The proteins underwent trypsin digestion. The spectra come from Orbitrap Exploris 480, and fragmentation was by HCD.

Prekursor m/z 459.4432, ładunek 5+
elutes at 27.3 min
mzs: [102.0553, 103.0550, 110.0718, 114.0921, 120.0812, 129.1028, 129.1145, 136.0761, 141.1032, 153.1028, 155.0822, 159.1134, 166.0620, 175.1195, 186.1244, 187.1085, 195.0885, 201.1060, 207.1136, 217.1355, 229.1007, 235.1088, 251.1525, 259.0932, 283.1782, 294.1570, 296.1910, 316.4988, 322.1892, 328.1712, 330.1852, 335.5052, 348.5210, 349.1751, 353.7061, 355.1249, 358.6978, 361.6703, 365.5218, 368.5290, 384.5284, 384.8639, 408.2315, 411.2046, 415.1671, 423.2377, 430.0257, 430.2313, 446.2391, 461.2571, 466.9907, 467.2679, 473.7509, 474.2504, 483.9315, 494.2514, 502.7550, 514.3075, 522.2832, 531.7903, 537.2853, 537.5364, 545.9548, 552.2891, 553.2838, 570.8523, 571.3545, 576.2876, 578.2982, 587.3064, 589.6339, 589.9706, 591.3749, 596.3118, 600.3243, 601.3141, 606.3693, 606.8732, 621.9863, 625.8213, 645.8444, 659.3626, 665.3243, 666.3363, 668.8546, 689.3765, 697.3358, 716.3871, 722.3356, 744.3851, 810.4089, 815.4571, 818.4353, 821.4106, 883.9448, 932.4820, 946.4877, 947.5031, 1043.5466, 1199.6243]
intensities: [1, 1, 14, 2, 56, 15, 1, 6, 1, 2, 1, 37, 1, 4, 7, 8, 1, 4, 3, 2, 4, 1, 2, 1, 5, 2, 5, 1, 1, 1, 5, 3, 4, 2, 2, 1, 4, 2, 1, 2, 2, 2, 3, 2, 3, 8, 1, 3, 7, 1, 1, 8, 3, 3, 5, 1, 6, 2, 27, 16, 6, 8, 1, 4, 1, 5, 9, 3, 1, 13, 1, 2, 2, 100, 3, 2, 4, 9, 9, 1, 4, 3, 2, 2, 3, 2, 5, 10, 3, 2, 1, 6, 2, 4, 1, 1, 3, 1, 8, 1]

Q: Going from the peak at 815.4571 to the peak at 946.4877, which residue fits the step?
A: A residue mass of 131.0405, that of methionine (M), matches the observed gap of 131.0306.

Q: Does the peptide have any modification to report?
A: No modifications to list.

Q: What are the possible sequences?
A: FPGKPMADIHGVPMVGHVTFR
Assignment confidence: 0.99

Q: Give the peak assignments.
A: {"imm(H)": 110.07, "imm(F)": 120.08, "imm(R)": 129.11, "y1": 175.12, "b4-NH3^2": 207.11, "a2": 217.14, "PGK internal": 283.18, "HGV internal": 294.16, "y2": 322.19, "VPM internal": 328.17, "y5^2": 330.19, "y9^3": 348.52, "y6^2": 358.70, "b10^3": 365.52, "b11^3": 384.53, "b11^3 13C": 384.86, "y7^2": 408.23, "PMAD internal": 415.17, "y3": 423.24, "y20^5": 430.03, "y12^3": 446.24, "y8^2": 473.75, "y8^2 13C": 474.25, "y13^3": 483.93, "y9^2": 522.28, "y15^3": 545.95, "b11^2": 576.29, "y16^3": 589.63, "y16^3 13C": 589.97, "y11^2": 600.32, "y17^3": 621.99, "b12^2": 625.82, "y5": 659.36, "y12^2": 668.85, "y6": 716.39, "y7": 815.46, "y15^2": 818.44, "y16^2": 883.94, "y17^2": 932.48, "y8": 946.49, "y9": 1043.55}